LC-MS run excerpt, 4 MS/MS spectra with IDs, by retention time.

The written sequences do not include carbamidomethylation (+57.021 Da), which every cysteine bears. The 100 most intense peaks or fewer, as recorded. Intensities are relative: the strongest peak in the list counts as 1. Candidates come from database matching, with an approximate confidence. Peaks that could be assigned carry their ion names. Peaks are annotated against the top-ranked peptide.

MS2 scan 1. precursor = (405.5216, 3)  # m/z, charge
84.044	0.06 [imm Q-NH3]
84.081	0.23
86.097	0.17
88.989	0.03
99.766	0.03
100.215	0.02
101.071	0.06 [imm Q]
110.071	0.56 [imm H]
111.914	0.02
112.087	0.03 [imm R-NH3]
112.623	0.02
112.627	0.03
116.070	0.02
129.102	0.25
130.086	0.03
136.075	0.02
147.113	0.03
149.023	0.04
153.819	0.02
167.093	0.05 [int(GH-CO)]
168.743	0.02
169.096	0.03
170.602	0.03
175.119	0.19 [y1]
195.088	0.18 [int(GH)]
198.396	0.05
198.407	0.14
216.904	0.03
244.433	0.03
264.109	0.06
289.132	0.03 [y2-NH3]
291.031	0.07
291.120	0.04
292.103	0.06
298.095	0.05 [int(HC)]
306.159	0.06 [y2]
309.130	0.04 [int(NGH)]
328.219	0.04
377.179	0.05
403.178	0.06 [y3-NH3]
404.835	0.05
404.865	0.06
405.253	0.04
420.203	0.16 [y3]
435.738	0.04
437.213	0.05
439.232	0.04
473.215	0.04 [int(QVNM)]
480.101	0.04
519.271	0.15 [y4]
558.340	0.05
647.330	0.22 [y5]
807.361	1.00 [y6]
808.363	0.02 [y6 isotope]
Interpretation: VNGHCQVNMR
Reliability: 99%
Modified residues: only the fixed ones | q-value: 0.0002 | Observed mass: 1213.543 Da

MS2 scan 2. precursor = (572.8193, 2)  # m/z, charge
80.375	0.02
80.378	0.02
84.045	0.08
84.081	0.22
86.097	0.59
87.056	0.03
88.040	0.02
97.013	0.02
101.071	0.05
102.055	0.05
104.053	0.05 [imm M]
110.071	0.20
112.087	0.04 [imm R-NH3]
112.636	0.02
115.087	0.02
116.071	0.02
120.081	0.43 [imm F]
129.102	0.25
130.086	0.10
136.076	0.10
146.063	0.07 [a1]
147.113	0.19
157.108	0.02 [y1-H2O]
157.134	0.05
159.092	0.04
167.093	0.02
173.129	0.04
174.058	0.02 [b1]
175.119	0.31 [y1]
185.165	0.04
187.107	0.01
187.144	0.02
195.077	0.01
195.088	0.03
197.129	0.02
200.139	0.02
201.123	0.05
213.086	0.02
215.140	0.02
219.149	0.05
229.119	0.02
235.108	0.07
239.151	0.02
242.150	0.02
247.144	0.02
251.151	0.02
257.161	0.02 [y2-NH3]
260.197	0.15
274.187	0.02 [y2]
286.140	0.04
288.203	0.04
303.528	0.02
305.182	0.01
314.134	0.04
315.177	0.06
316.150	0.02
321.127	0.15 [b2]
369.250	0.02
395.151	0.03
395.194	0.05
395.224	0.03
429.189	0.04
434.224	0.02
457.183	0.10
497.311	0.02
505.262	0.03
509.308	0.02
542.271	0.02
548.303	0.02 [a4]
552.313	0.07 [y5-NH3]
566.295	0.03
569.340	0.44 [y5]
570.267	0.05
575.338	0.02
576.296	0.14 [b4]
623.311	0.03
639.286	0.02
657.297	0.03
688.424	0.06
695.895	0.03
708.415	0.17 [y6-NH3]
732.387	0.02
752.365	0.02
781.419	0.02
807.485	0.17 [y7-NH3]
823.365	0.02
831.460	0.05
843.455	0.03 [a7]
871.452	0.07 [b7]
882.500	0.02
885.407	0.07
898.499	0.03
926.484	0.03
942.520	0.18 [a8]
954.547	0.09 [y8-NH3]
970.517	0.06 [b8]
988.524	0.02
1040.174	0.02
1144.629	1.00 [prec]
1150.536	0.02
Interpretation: [+42.0106]-MFVRPPTVR
Reliability: 99%
Modified residues: acetylation on the N-terminus | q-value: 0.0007 | From protein: HTH La-type RNA-binding domain-containing protein (A0A3Q0KF80) | Position in protein: 1-9 | Observed mass: 1143.624 Da
Likely interfering peptide: DFGHLSLDIK/2 at m/z 572.80, with y1 147.113, y2 260.197, b4 457.183, b5 570.267, y5 575.338, b6 657.297, y6 688.424, y8 882.500, b8 885.407

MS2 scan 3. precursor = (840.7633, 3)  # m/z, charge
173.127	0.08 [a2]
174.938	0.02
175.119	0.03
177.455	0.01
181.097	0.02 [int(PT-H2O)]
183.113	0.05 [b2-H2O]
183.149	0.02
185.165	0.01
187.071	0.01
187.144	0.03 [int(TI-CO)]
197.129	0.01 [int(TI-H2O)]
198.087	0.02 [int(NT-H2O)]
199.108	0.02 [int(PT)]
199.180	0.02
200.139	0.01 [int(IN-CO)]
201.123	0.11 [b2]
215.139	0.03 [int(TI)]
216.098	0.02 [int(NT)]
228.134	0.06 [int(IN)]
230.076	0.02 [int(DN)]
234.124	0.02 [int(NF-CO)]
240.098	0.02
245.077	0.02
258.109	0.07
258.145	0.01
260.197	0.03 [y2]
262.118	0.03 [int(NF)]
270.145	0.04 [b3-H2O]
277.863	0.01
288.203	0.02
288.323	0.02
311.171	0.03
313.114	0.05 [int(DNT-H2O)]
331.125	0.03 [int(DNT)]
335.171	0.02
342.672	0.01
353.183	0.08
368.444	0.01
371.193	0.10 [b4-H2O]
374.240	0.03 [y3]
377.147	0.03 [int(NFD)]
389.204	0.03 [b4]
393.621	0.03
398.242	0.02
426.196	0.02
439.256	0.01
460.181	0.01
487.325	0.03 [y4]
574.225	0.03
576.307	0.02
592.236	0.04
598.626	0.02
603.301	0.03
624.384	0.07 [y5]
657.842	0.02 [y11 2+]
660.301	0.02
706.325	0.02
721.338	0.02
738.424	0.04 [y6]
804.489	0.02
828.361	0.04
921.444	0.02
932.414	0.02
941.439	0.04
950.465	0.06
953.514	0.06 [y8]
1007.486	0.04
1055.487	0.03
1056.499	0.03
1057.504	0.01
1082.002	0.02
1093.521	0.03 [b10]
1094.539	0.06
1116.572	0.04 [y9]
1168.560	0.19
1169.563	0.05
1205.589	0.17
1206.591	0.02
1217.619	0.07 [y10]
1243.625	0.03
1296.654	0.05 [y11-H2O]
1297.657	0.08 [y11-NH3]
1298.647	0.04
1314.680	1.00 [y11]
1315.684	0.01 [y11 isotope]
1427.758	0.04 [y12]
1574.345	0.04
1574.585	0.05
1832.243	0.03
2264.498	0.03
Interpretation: LSSTINFDNTIPTYSQNHLNIK
Reliability: 99%
Modified residues: none | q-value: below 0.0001 | From protein: Serine/threonine kinase (A0A3Q0KQ72) | Position in protein: 3151-3172 | Observed mass: 2519.268 Da

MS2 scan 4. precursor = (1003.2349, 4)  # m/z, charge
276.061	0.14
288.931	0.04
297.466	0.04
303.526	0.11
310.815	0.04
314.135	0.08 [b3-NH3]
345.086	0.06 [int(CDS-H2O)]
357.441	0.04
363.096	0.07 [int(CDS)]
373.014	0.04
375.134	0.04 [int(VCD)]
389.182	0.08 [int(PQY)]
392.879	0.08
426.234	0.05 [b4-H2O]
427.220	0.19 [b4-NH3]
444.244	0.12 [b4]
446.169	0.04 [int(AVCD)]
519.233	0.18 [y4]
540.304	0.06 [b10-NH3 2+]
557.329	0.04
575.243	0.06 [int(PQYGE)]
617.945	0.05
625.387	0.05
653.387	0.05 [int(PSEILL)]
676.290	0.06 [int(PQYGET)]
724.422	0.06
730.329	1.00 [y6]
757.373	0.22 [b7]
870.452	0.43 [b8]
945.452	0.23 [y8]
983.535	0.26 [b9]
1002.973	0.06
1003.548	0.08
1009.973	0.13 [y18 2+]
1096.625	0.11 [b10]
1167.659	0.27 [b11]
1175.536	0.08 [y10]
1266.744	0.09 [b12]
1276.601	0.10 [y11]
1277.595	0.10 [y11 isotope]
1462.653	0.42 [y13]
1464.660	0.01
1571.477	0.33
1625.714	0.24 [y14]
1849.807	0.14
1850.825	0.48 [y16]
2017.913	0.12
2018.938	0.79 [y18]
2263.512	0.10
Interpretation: DSKLPSEILLAVCDSYSLPAPQYGETTESKPNPSCR
Reliability: 90%
Modified residues: only the fixed ones | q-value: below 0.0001 | Observed mass: 4008.910 Da

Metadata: Sample source (organism): Schistosoma mansoni. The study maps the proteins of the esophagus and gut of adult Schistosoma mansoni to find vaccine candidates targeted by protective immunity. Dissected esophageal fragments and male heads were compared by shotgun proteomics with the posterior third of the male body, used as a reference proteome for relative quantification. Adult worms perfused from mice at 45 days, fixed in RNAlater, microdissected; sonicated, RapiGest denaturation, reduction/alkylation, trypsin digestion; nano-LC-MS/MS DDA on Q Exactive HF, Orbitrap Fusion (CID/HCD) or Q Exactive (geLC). The sample: material: esophageal fragment; time: adult, 45 days after mouse infection. Enzymatic digestion was performed using trypsin.